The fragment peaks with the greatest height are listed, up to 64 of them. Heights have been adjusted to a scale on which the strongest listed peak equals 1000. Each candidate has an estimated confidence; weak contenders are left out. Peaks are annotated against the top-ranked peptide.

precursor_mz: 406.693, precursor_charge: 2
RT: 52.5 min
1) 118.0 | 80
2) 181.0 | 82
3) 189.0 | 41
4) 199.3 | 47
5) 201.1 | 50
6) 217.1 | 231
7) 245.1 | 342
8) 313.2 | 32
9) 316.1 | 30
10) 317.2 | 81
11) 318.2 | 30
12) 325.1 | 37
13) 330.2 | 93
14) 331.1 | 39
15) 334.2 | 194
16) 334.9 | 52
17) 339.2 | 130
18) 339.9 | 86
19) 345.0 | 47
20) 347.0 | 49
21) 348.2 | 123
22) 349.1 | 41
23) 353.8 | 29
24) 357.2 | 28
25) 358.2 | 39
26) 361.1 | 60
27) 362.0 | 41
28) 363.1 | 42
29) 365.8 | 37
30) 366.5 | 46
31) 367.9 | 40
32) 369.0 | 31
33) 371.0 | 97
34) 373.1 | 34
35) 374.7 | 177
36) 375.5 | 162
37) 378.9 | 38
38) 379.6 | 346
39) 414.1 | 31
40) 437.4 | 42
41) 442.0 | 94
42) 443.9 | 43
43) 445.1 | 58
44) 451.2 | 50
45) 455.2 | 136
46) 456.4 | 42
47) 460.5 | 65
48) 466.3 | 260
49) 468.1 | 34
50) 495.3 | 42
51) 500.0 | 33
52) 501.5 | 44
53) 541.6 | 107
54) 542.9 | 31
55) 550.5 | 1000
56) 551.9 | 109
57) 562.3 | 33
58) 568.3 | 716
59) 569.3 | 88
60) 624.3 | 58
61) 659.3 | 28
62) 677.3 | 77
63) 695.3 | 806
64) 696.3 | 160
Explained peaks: 118.0 y1 +V, 189.0 y2 +A, 318.2 y3 +E, 455.2 y4 +H, 568.3 y5 +L, 245.1 b2 +DE, 358.2 b3 +L, 495.3 b4 +H, 624.3 b5 +E, 695.3 b6 +A, 348.2 b6++, 677.3 b6-H2O, 217.1 a2, 330.2 a3, 456.4 y4 M+1, 569.3 y5 M+1, 696.3 b6 M+1
Match: DELHEAV, probability 0.99
PTMs: none | Molecular formula: C34H53N9O14 | Share of listed intensity explained: 42% | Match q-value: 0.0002 | From protein: Inosine-5'-monophosphate dehydrogenase (gua1, O14344) | Organism: Schizosaccharomyces pombe | Measured neutral mass: 811.371 Da

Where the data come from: This sample is of Schizosaccharomyces pombe OY26 origin. Conditions of this sample: strain: oy26; material: whole cell lysate; extract: in-gel digest with AspN. The proteins underwent Asp-N digestion. Tandem mass spectra were obtained on LTQ Orbitrap Elite by means of CID fragmentation. Fragment tolerance: 0.5 m/z.